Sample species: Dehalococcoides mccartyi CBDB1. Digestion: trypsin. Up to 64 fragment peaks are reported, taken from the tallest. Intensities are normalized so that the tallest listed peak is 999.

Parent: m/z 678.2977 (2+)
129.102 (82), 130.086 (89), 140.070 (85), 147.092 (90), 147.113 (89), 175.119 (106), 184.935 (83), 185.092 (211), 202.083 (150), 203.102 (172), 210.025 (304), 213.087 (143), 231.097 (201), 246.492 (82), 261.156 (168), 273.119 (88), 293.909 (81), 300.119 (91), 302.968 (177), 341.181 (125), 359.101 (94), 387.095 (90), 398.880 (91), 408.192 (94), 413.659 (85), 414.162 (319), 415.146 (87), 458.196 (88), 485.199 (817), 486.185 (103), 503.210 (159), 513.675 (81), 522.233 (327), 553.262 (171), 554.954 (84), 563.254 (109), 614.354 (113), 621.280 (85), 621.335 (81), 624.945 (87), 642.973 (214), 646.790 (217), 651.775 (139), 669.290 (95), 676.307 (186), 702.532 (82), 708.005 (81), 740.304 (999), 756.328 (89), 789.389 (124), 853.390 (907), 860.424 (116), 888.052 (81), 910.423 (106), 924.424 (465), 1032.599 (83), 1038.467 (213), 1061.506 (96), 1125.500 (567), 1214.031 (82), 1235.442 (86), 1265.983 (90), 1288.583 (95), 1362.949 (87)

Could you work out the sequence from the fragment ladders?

Neutral precursor mass: 1354.581 Da, from m/z 678.2977 at charge 2+.

y series read C-terminus first; origin at water plus a proton (19.018):
y1 147.113: +128.095 = K
y2 261.156: +114.043 = N
y3 408.192: +147.036 = M(+15.99)
y4 522.233: +114.041 = N
y 740.304: +218.071 = a gap (could be A + M(+15.99), or M + S, in either order)
y 853.390: +113.086 = L/I
y 924.424: +71.034 = A
y 1038.467: +114.043 = N
y 1125.500: +87.033 = S
Last y ion to whole peptide (MH+): 230.09 = a gap (could be E + T, in either order)

b-ion series, N-terminus onward, starting at 1.007 (a proton):
b2 231.097: +230.090 = a gap (could be E + T, or M + V, in either order)
b 503.210: +272.113 = a gap that this step does not resolve

Partial sequence: <gap 230.090>SNAL<gap 218.071>NM[Oxidation]NK. I and L are not distinguished.

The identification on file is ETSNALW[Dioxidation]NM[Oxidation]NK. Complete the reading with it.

230.090: ET, 230.090 by calculation
218.071: W[Dioxidation], 218.069 by calculation
Calculated mass 1354.582 Da; observed 1354.581 Da.

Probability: 90%
Fragment matches:
147.113: y1
261.156: y2
408.192: y3
522.233: y4
740.304: y5
853.390: y6
924.424: y7
1038.467: y8
1125.500: y9
563.254: y9(2+)
231.097: b2
503.210: b5
129.102: y1-18
130.086: y1-17
676.307: y5-64
789.389: y6-64
860.424: y7-64
1061.506: y9-64
213.087: b2-18
300.119: b3-18
414.162: b4-18
415.146: b4-17
485.199: b5-18
486.185: b5-17
203.102: a2
669.290: prec-18(2+)
202.083: int SN
273.119: int SNA